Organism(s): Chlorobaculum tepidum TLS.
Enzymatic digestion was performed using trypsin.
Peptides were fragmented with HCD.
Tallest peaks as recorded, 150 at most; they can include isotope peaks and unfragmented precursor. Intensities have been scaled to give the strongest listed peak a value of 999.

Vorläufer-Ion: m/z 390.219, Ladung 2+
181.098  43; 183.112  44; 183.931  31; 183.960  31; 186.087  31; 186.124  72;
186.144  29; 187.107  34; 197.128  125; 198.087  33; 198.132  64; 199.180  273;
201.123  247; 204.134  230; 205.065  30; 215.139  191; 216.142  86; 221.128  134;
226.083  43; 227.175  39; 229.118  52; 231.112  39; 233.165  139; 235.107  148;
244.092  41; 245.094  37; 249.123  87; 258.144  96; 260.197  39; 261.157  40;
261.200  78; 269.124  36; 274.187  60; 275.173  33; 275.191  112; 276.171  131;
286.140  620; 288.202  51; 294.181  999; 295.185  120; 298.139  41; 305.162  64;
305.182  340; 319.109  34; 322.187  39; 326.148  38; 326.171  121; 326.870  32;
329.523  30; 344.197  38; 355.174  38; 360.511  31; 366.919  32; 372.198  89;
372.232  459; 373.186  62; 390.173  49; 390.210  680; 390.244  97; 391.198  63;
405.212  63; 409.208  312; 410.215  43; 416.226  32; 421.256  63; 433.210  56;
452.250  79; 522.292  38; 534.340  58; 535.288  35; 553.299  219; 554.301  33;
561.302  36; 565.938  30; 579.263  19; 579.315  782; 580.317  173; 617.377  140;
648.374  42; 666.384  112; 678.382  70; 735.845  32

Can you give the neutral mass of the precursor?
By the relation M = (m/z − 1.00728) × 2, M is 778.423 Da.

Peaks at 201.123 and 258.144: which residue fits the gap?
It works out to 57.021, which fits glycine (G) (residue mass 57.021).

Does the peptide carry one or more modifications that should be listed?
Modifications to report: none.

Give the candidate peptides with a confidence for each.
TVGIDFK
How sure: confident, 99%

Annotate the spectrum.
183.112 [b2-H2O] | 201.123 [b2] | 258.144 [b3] | 276.171 [y2-H2O] | 286.140 [internal-GID] | 294.181 [y2] | 295.185 [y2 13C] | 391.198 [y3-H2O] | 409.208 [y3] | 410.215 [y3 13C] | 433.210 [internal-GIDF] | 522.292 [y4] | 561.302 [y5-H2O] | 579.315 [y5] | 580.317 [y5 13C] | 678.382 [y6]

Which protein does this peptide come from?
Thioesterase domain-containing protein (CT2140, Q8KAL6), residues 44 to 50.

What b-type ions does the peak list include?
b2 and b3.

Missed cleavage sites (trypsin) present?
Zero.